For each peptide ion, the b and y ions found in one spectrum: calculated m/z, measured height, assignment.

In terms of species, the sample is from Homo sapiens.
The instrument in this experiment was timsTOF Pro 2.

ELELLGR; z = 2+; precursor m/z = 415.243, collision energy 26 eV
> {232.140, 188} = y2
> {243.134, 62} = b2
> {345.224, 371} = y3
> {372.177, 87} = b3
> {458.309, 714} = y4
> {587.351, 1000} = y5
> {598.345, 9} = b5
> {700.435, 184} = y6

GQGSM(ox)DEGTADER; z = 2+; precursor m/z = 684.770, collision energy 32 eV
> {419.188, 539} = y3
> {648.295, 1000} = y6
> {777.337, 392} = y7
> {892.364, 373} = y8
> {1183.453, 471} = y11

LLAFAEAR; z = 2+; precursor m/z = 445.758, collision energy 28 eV
> {227.175, 94} = b2
> {246.156, 53} = y2
> {298.213, 71} = b3
> {375.199, 37} = y3
> {445.281, 33} = b4
> {446.236, 85} = y4
> {593.304, 346} = y5
> {664.341, 1000} = y6
> {777.425, 199} = y7

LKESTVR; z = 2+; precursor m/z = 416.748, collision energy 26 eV
> {242.186, 225} = b2
> {371.229, 292} = b3
> {462.267, 220} = y4
> {591.310, 1000} = y5
> {658.377, 100} = b6
> {719.405, 373} = y6

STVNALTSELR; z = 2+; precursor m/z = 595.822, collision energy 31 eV
> {288.203, 166} = y2
> {402.198, 285} = b4
> {417.246, 152} = y3
> {473.235, 490} = b5
> {504.278, 377} = y4
> {586.320, 285} = b6
> {605.325, 954} = y5
> {687.367, 331} = b7
> {718.409, 636} = y6
> {774.399, 73} = b8
> {789.446, 682} = y7
> {903.489, 1000} = y8
> {1002.558, 464} = y9

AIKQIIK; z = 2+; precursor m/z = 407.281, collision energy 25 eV
> {260.197, 205} = y2
> {313.223, 150} = b3
> {373.281, 384} = y3
> {441.282, 277} = b4
> {501.340, 298} = y4
> {554.366, 411} = b5
> {629.434, 1000} = y5
> {667.450, 170} = b6
> {742.519, 180} = y6

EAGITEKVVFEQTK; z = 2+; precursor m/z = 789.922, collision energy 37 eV
> {248.160, 154} = y2
> {258.108, 383} = b3
> {371.193, 506} = b4
> {376.219, 438} = y3
> {472.240, 432} = b5
> {505.262, 278} = y4
> {601.283, 383} = b6
> {652.330, 451} = y5
> {729.378, 537} = b7
> {751.398, 722} = y6
> {828.446, 228} = b8
> {850.467, 1000} = y7
> {927.515, 290} = b9
> {978.562, 290} = y8
> {1074.583, 68} = b10
> {1107.604, 228} = y9
> {1203.626, 327} = b11
> {1208.652, 290} = y10
> {1378.758, 68} = y12

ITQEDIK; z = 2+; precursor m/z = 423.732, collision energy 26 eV
> {215.139, 71} = b2
> {260.197, 85} = y2
> {343.198, 49} = b3
> {375.224, 74} = y3
> {472.240, 70} = b4
> {504.266, 134} = y4
> {587.267, 49} = b5
> {632.325, 326} = y5
> {700.351, 19} = b6
> {733.373, 1000} = y6

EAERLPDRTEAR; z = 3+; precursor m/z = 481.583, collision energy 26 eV
> {246.156, 468} = y2
> {316.677, 428} = y5++
> {375.199, 405} = y3
> {422.717, 817} = y7++
> {476.246, 722} = y4
> {479.259, 1000} = y8++
> {486.231, 556} = b4
> {599.297, 444} = b10++
> {599.315, 476} = b5
> {657.350, 476} = y11++
> {811.394, 571} = b7
> {1068.543, 79} = b9

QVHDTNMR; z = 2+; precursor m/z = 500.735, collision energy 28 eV
> {365.193, 405} = b3
> {420.202, 88} = y3
> {480.220, 106} = b4
> {521.250, 394} = y4
> {581.268, 166} = b5
> {636.277, 567} = y5
> {695.311, 102} = b6
> {773.336, 1000} = y6
> {826.351, 151} = b7

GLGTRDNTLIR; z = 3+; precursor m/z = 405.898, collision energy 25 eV
> {288.203, 31} = y2
> {357.680, 57} = b7++
> {366.206, 28} = y6++
> {401.287, 40} = y3
> {444.257, 48} = y7++
> {485.283, 30} = b5
> {494.780, 52} = y8++
> {502.335, 64} = y4
> {523.291, 1000} = y9++
> {600.310, 20} = b6
> {616.378, 58} = y5
> {714.353, 24} = b7
> {731.405, 48} = y6
> {815.401, 25} = b8